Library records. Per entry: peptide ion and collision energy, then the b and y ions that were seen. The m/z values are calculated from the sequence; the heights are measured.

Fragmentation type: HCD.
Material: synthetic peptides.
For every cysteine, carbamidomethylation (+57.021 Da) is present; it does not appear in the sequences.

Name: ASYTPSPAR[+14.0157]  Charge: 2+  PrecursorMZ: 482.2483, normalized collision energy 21
159.076(4) b2
271.158(13) y5^2
321.682(7) y6^2
322.140(7) b3
357.224(2) y3
403.214(6) y7^2
423.187(30) b4
444.257(2) y4
541.309(100) y5
642.357(17) y6
805.420(5) y7

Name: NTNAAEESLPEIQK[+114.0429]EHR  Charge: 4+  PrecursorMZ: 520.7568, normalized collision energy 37
175.119(23) y1
216.098(21) b2
271.144(5) y5^3
312.178(25) y2
330.141(8) b3
384.204(12) y8^3
401.178(23) b4
406.212(2) y5^2
441.220(15) y3
462.754(15) y6^2
472.215(8) b5
527.275(14) y7^2
575.802(100) y8^2
601.258(6) b6
632.344(2) y9^2
675.860(4) y10^2
683.358(24) y4
730.300(3) b7
811.417(35) y5
924.501(36) y6
1053.544(19) y7
1150.596(15) y8

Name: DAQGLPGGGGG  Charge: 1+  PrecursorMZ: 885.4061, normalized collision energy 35
133.061(2) y2
187.071(4) b2
190.082(1) y3
247.104(4) y4
304.125(8) y5
315.130(4) b3
372.151(17) b4
401.178(100) y6
485.235(2) b5
514.262(3) y7

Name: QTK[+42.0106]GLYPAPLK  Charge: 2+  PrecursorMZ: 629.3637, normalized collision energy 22
147.113(10) y1
230.114(14) b2
260.197(1) y2
357.250(47) y3
400.219(12) b3
428.287(6) y4
514.811(24) y9^2
525.340(98) y5
565.334(10) y10^2
570.325(9) b5
688.403(100) y6
733.388(13) b6
801.487(15) y7
858.508(74) y8
901.478(10) b8
1028.614(27) y9
1111.615(5) b10
1129.662(2) y10

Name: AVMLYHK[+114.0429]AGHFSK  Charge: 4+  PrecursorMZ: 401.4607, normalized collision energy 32
147.113(34) y1
171.113(39) b2
234.145(52) y2
259.640(5) y4^2
323.669(4) y6^2
342.514(6) y8^3
381.213(39) y3
396.868(5) y9^3
434.563(7) y10^3
444.738(5) y7^2
486.243(3) b12^3
513.267(100) y8^2
514.771(3) b8^2
518.272(17) y4
575.294(27) y5
594.799(68) y9^2
646.331(54) y6
651.341(42) y10^2
716.861(10) y11^2
888.469(49) y7
1025.528(13) y8

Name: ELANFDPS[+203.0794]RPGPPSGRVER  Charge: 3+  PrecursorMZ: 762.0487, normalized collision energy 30
175.119(12) y1
243.134(11) b2
314.171(3) b3
428.214(3) b4
526.286(7) y10^2
690.309(13) b6
797.918(100) y13^2
855.432(7) y14^2
928.966(5) y15^2
985.988(9) y16^2
1021.506(11) y17^2
1051.564(1) y10
1055.514(4) b18^2

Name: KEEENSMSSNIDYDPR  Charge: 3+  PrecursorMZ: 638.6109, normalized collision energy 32
175.119(6) y1
272.172(100) y2
359.156(2) b6^2
387.187(3) b3
516.230(2) b4
550.262(6) y4
625.272(2) b11^2
665.289(21) y5
717.305(12) b6
778.373(6) y6
848.345(5) b7
892.416(3) y7
935.378(3) b8
979.448(2) y8
1022.410(2) b9
1066.480(3) y9
1136.452(7) b10

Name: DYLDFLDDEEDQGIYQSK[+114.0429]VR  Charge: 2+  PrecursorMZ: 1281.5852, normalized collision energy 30
175.119(22) y1
274.187(17) y2
279.098(54) b2
392.182(25) b3
507.209(50) b4
516.325(16) y3
603.357(51) y4
654.277(38) b5
731.416(50) y5
767.361(19) b6
882.388(5) b7
894.479(100) y6
898.408(4) y14^2
954.950(6) y15^2
997.415(6) b8
1007.563(15) y7
1028.484(10) y16^2
1064.585(65) y8
1085.998(6) y17^2
1126.458(7) b9
1142.540(3) y18^2
1192.643(35) y9
1255.500(4) b10
1307.670(29) y10
1370.527(3) b11
1436.713(24) y11
1555.607(3) b13
1565.755(13) y12
1680.782(16) y13
1795.809(24) y14
1908.893(10) y15

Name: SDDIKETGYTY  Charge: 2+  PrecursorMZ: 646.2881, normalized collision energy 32
182.081(100) y1
203.066(23) b2
283.129(68) y2
318.093(65) b3
431.177(12) b4
446.192(1) y3
555.751(4) b10^2
559.272(4) b5
688.315(13) b6
789.362(9) b7
846.384(22) b8
861.399(13) y7
974.483(2) y8
1009.447(15) b9
1089.510(4) y9
1110.495(5) b10